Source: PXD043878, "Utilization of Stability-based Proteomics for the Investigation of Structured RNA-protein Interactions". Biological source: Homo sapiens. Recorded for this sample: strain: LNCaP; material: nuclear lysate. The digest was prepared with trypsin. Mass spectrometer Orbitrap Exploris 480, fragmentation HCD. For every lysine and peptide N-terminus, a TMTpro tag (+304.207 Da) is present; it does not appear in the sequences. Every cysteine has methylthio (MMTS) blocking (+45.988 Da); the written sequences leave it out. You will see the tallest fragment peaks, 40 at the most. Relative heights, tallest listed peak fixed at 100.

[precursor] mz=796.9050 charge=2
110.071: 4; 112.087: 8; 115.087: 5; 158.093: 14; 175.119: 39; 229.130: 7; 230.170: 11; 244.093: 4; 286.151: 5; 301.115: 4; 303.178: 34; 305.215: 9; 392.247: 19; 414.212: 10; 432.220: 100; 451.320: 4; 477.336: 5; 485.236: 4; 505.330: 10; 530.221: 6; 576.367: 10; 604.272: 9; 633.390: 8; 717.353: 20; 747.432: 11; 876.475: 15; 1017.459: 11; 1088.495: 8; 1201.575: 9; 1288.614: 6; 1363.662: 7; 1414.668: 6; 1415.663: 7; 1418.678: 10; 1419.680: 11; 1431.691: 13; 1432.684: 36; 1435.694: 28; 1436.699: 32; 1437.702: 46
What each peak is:
  175.119 y1 +R
  303.178 y3 +GA
  432.220 y4 +E
  604.272 y6 +GD
  717.353 y7 +L
  1017.459 y10 +GNE
  1088.495 y11 +A
  1201.575 y12 +L
  392.247 b1 +S
  505.330 b2 +L
  576.367 b3 +A
  633.390 b4 +G
  747.432 b5 +N
  876.475 b6 +E
  158.093 y1-NH3
  229.130 y2-NH3
  286.151 y3-NH3
  414.212 y4-H2O
  530.221 y5-NH3
  477.336 a2
  244.093 int NE
  301.115 int GNE
  112.087 Imm-R-NH3
  305.215 intact tag
Candidate peptides:
#1 SLAGNELGDEGAR (0.99)
Modified residues: only the fixed ones
Calculated monoisotopic mass: 1591.8127 Da
Error: -10.8 ppm
Intensity explained: 62%
Bond coverage: 10 of 12
Source protein: Ribonuclease inhibitor (RNH1, P13489)
Neutral mass: 1591.795 Da
Specificity: one end was not made by the enzyme